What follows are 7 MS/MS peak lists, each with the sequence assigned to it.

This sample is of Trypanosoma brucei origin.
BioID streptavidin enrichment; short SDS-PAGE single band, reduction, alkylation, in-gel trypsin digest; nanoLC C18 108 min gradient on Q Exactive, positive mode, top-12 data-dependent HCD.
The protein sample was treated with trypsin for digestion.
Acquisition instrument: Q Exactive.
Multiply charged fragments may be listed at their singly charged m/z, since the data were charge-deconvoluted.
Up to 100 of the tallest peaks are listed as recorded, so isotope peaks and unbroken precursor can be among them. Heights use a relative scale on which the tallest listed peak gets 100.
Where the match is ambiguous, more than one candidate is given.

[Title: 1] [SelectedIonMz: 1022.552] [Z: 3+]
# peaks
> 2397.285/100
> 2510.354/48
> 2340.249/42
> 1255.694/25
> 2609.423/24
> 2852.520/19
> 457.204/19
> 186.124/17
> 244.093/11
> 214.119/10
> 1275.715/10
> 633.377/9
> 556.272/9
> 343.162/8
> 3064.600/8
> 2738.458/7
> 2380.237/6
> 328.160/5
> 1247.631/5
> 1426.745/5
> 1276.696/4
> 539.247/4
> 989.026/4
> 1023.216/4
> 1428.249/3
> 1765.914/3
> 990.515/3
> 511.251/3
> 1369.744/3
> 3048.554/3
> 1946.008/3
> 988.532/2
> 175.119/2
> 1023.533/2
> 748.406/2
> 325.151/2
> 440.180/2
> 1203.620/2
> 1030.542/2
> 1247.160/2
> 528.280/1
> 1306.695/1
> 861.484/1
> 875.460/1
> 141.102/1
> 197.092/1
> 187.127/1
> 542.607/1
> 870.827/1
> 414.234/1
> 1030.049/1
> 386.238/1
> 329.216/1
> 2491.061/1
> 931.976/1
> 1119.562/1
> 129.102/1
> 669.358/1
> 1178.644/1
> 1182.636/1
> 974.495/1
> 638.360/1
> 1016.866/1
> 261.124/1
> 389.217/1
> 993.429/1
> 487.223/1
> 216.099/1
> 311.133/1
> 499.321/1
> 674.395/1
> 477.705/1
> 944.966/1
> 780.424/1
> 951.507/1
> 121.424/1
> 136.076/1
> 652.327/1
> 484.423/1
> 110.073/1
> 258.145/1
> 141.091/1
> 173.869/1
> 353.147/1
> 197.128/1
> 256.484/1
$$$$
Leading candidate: NVNEVIGPALIGRDELKQEELDTLMLR
Posterior probability: 99%
Chemical formula: C132H225N37O44S
From protein: phosphopyruvate hydratase (Tb10.70.4740, Q38BV6)
Residues: 68-94
Annotation: 175.12 y1 | 186.12 a2 | 187.13 a2 13C | 197.09 b2-17 | 214.12 b2 | 216.10 int(NE-28) | 244.09 int(NE) | 311.13 b3-17 | 325.15 int(VNE-18) | 328.16 b3 | 343.16 int(VNE) | 440.18 b4-17 | 457.20 b4 | 528.28 a5 | 539.25 b5-17 | 556.27 b5 | 633.38 y5 | 652.33 b6-17 | 669.36 b6 | 748.41 y6 | 780.42 b15-18^2 | 861.48 y7 | 951.51 y25^3 | 990.52 y8 | 1016.87 p-17^3 | 1030.05 y17^2 | 1030.54 y17^2 13C | 1119.56 y9 | 1247.16 y22-17^2 | 1247.63 y10 | 1255.69 y22^2 | 1369.74 y24^2 | 1426.75 y25^2 | 1946.01 y16 | 2340.25 y20 | 2380.24 y21-17 | 2397.29 y21 | 2510.35 y22 | 2609.42 y23 | 2738.46 y24 | 2852.52 y25

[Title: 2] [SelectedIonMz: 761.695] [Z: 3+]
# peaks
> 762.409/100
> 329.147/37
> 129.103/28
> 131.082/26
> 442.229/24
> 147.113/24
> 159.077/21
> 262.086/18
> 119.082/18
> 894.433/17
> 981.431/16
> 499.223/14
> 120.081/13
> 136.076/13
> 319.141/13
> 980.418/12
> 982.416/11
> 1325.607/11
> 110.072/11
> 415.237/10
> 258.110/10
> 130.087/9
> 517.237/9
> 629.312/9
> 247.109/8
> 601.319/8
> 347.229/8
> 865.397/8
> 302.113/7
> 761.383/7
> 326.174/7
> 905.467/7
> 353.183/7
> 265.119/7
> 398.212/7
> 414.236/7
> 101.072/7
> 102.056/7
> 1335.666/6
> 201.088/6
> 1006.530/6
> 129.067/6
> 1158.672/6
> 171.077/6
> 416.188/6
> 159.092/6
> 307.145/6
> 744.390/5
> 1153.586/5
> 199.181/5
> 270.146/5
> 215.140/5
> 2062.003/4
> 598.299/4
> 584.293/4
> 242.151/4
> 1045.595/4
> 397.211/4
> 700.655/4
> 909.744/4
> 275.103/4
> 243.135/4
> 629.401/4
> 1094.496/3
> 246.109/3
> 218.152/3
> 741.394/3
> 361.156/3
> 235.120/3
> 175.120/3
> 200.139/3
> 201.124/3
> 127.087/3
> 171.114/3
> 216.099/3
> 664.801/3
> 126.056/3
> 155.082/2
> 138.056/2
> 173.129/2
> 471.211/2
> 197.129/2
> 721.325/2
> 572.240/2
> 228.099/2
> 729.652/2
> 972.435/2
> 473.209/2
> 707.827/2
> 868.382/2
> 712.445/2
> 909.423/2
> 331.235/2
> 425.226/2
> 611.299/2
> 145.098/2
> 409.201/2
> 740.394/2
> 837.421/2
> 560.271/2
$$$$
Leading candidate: SASTNSGAHM[+15.9949]GIFTEM[+15.9949]GLQLAK
Posterior probability: 90%
Chemical formula: C95H155N27O34S2
From protein: Clathrin heavy chain (Tb10.70.0830, Q38B01)
Residues: 1321-1342
Annotation: 101.07 imm. Q | 102.06 imm. E | 110.07 imm. H | 120.08 imm. F | 129.10 y1-18 | 130.09 y1-17 | 131.08 a2 | 147.11 y1 | 159.08 b2 | 200.14 y2-18 | 201.12 y2-17 | 216.10 int(SGA) | 218.15 y2 | 228.10 b3-18 | 246.11 b3 | 329.15 b4-18 | 331.24 y3 | 629.40 y6 | 905.47 y8 | 1006.53 y9 | 1153.59 y10

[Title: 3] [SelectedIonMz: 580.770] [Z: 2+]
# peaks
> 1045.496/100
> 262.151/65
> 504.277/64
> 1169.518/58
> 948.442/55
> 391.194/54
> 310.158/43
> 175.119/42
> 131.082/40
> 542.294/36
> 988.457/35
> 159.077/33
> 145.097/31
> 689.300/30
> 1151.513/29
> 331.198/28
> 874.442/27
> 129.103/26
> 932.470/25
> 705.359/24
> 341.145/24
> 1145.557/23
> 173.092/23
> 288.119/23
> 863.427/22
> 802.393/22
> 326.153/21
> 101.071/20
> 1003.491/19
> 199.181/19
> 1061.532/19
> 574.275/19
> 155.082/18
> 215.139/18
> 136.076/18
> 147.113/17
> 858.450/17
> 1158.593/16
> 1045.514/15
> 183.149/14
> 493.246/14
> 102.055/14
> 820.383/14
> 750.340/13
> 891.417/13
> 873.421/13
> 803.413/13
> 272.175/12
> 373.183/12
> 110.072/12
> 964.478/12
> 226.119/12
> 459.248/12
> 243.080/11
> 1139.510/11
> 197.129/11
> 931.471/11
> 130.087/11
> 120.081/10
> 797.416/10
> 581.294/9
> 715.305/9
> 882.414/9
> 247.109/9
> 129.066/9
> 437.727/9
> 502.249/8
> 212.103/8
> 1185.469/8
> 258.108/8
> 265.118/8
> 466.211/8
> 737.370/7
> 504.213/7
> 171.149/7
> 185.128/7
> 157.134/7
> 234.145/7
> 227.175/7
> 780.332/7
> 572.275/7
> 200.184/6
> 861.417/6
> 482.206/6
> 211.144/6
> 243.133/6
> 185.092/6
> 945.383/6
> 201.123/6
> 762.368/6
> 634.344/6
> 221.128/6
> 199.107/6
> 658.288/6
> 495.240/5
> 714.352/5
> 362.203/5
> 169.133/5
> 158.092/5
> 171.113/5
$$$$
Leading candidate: TADALDDFHR
Posterior probability: 99%
Chemical formula: C49H73N15O18
From protein: Acetyl-CoA carboxylase, putative (Tb08.10K10.720, Q57YR7)
Residues: 1878-1887
Annotation: 110.07 imm. H | 120.08 imm. F | 145.10 a2 | 155.08 b2-18 | 158.09 y1-17 | 173.09 b2 | 175.12 y1 | 288.12 b3 | 341.15 b4-18 | 459.25 y3 | 574.28 y4 | 689.30 y5 | 802.39 y6 | 873.42 y7 | 988.46 y8

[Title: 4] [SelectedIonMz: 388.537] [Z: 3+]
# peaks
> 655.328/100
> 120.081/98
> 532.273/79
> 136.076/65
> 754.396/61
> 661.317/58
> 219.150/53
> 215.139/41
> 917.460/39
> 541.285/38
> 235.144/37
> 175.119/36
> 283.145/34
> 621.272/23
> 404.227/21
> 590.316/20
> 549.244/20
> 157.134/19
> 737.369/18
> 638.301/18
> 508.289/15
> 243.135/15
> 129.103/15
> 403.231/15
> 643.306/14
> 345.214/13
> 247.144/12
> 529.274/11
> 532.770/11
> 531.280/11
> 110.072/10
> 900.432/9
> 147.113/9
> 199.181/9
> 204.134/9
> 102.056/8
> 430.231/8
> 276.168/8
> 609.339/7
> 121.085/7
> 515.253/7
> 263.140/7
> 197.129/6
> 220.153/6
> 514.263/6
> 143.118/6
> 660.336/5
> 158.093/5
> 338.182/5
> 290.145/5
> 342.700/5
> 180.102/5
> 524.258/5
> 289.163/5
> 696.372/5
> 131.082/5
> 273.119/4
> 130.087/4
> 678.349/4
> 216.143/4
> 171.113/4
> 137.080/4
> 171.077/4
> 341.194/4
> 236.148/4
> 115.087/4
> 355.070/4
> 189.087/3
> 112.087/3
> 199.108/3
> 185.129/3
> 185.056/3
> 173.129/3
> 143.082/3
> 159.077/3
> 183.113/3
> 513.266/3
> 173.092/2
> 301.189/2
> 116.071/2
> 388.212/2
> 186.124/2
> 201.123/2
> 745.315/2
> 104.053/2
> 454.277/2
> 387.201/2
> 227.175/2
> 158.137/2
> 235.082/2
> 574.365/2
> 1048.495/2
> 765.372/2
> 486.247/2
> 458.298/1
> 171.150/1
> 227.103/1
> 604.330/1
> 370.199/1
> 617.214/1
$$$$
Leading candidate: VFYVNHQTR
Posterior probability: 99%
Chemical formula: C53H78N16O14
From protein: WW domain-containing protein (Tb08.5H5.350, Q57UK1)
Annotation: 110.07 imm. H | 112.09 imm. R-17 | 120.08 imm. F | 121.09 imm. F 13C | 136.08 imm. Y | 137.08 imm. Y 13C | 158.09 y1-17 | 175.12 y1 | 219.15 a2 | 220.15 a2 13C | 235.14 int(YV-28) | 236.15 int(YV-28) 13C | 247.14 b2 | 263.14 int(YV) | 276.17 y2 | 404.23 y3 | 524.26 y4-17 | 541.29 y4 | 638.30 y5-17 | 655.33 y5 | 737.37 y6-17 | 754.40 y6 | 900.43 y7-17 | 917.46 y7

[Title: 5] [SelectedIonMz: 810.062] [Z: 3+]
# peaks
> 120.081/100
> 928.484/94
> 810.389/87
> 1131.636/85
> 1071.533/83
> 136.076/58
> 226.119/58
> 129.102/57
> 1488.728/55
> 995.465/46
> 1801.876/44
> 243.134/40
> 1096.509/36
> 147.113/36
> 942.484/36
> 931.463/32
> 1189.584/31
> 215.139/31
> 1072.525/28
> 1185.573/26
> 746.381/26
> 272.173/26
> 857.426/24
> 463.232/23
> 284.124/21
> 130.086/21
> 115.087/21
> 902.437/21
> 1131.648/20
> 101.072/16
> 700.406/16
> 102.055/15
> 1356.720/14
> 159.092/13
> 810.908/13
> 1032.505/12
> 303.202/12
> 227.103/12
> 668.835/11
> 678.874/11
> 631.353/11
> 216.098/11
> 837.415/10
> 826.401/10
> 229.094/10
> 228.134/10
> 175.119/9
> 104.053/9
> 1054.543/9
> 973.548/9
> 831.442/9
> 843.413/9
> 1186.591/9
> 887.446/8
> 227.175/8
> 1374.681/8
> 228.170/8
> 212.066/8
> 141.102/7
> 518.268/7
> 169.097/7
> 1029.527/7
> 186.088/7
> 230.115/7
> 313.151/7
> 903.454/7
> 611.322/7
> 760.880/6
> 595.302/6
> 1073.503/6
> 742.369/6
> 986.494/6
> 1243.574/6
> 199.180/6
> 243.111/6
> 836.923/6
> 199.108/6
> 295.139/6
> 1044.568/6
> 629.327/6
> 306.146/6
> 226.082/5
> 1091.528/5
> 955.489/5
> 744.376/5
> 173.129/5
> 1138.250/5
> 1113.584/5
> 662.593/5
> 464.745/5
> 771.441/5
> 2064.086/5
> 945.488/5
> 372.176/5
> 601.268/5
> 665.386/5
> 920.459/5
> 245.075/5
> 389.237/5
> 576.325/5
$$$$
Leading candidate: VKELMVAPEGMFTGQSM[+15.9949]LC[+57.0215]GVK
Posterior probability: 99%
Chemical formula: C104H174N26O32S4
From protein: 60S ribosomal protein L2, putative (Tb05.28F8.80, Q57W56)
Residues: 72-93
Annotation: 101.07 imm. Q | 102.06 imm. E | 104.05 imm. M | 120.08 imm. F | 129.10 y1-18 | 130.09 y1-17 | 147.11 y1 | 228.17 b2 | 303.20 y3 | 463.23 y4 | 700.41 b6 | 746.38 y7-64 | 771.44 b7 | 931.46 y9-64 | 995.47 y9 | 1032.51 y10-64 | 1096.51 y10 | 1243.57 y11

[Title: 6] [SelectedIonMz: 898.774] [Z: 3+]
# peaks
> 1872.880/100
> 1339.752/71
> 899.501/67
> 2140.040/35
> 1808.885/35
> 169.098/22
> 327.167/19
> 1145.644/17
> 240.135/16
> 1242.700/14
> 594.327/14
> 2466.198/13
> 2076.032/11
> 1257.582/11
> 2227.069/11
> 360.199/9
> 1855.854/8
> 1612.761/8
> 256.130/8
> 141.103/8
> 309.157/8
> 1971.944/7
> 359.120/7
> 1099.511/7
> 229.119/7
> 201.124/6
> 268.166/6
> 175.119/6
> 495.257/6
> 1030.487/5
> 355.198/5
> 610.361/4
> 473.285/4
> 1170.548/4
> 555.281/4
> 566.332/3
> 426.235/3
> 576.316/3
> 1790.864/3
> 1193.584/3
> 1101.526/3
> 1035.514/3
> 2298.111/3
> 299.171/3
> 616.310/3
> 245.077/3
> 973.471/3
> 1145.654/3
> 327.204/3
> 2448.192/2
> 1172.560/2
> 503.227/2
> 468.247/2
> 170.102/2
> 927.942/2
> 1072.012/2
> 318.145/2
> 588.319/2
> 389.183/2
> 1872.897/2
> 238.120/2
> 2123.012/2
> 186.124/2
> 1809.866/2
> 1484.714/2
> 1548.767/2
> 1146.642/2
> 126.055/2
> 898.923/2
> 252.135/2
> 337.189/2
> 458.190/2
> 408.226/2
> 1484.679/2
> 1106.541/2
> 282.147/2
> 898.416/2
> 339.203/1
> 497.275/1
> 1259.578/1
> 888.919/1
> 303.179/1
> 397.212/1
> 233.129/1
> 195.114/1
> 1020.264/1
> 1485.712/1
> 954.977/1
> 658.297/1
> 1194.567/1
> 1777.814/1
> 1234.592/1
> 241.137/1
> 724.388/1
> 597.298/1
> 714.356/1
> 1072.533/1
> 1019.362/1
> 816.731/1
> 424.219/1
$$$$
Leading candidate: VEPAASPAVPYGAGGISAGGM[+15.9949]NNHLGGAR
Posterior probability: 99%
Chemical formula: C114H180N36O38S
From protein: RNA-binding protein, putative (Tb11.01.5690, Q382C7)
Residues: 67-95
Annotation: 141.10 int(PA-28) | 169.10 int(PA) | 170.10 int(PA) 13C | 175.12 y1 | 201.12 a2 | 229.12 b2 | 238.12 int(ASP-18) | 240.14 int(PAA) | 241.14 int(PAA) 13C | 256.13 int(ASP) | 268.17 int(PAV) | 299.17 int(AGGI) | 303.18 y3 | 318.15 int(PYG) | 327.17 int(PAAS) | 355.20 int(SPAV) | 360.20 y4 | 389.18 int(PYGA) | 397.21 b4 | 424.22 int(PAASP) | 468.25 b5 | 473.29 y5 | 495.26 int(PAASPA) | 503.23 int(PYGAGG) | 555.28 b6 | 724.39 y7 | 927.94 y20-18^2 | 1035.51 y11-64 | 1099.51 y11 | 1106.54 y12-64 | 1170.55 y12 | 1193.58 y13-64 | 1257.58 y13 | 1484.71 y16 | 1485.71 y16 13C | 1548.77 y18-64 | 1612.76 y18 | 1808.89 y20-64 | 1855.85 y20-17 | 1872.88 y20 | 1971.94 y21 | 2076.03 y23-64 | 2123.01 y23-17 | 2140.04 y23 | 2227.07 y24 | 2298.11 y25 | 2448.19 y27-18 | 2466.20 y27

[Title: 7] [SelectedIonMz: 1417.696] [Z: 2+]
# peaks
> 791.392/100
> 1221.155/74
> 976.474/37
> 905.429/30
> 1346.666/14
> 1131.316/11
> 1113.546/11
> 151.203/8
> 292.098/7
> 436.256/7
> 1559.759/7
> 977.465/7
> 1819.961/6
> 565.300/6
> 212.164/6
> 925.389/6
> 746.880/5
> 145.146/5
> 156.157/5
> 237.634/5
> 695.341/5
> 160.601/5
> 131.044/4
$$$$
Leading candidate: NEGSASLQVELFNVEQLANPEEAFAK
Posterior probability: 90%
Chemical formula: C124H192N32O44
From protein: Mitochondrial RNA binding protein (Tb08.26A17.830, D6XL11)
Residues: 307-332
Annotation: 436.26 y4 | 565.30 y5 | 791.39 y7 | 905.43 y8 | 976.47 y9 | 1346.67 y12 | 1559.76 y14